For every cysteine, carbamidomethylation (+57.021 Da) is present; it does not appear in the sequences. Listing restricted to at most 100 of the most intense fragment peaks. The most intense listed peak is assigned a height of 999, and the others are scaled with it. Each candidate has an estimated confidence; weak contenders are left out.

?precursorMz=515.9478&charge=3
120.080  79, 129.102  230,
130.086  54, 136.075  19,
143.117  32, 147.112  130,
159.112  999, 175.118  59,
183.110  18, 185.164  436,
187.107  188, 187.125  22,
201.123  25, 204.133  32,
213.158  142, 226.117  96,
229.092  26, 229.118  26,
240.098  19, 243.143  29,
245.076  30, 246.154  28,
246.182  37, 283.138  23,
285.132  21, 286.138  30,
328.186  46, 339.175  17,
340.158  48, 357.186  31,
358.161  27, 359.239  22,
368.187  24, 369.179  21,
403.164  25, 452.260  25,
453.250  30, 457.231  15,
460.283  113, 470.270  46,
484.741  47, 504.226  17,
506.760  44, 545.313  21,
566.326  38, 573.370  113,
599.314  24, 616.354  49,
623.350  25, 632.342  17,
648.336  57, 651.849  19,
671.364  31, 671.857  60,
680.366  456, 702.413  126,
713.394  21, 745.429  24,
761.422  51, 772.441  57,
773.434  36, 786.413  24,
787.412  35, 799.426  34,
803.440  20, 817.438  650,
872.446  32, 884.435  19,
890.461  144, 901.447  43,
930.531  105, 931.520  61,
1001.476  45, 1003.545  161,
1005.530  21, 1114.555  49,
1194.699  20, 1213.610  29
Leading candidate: SVGGNKLELCELVK
P(correct): 0.99
Modified residues: only the fixed ones; Formula: C66H116N18O22S; Intensity explained: 57%; Bond coverage: 10 of 13; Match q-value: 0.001; From protein: Dynein heavy chain, cytoplasmic (dhc-1, Q19020); Position in protein: 4497-4510; Observed mass: 1544.822 Da; Stretches of unproven order: S1-V2, C10-L12
Peak identities: 129.102 = y1-H2O; 130.086 = y1-NH3; 147.112 = y1; 159.112 = a2; 185.164 = int. LV-CO; 187.107 = b2; 213.158 = int. LV; 226.117 = b3-H2O; 229.092 = int. GGN; 243.143 = int. NK; 246.182 = y2; 283.138 = b4-H2O; 357.186 = int. GGNK; 403.164 = int. ELC; 566.326 = y9(2+); 623.350 = y10(2+); 648.336 = y5; 651.849 = y11(2+); 671.364 = y12-H2O(2+); 671.857 = y12-NH3(2+); 680.366 = y12(2+); 761.422 = y6; 872.446 = y7-H2O; 890.461 = y7; 1003.545 = y8

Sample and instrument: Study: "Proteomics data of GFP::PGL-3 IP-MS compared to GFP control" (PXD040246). The biological material was derived from Caenorhabditis elegans. Immunoprecipitation-mass spectrometry was used to identify protein components of PGL granules in heat-stressed Caenorhabditis elegans embryos. GFP::PGL-3 was pulled down with GFP-Trap beads from extracts of embryos grown at 26 °C and compared with a GFP-only control pull-down. Sample details: material: embryos; treatment: heat stress (26 °C); extract: GFP-Trap immunoprecipitation. Protein digestion was performed with trypsin. Fragmentation by HCD; spectra measured on Orbitrap Exploris 480.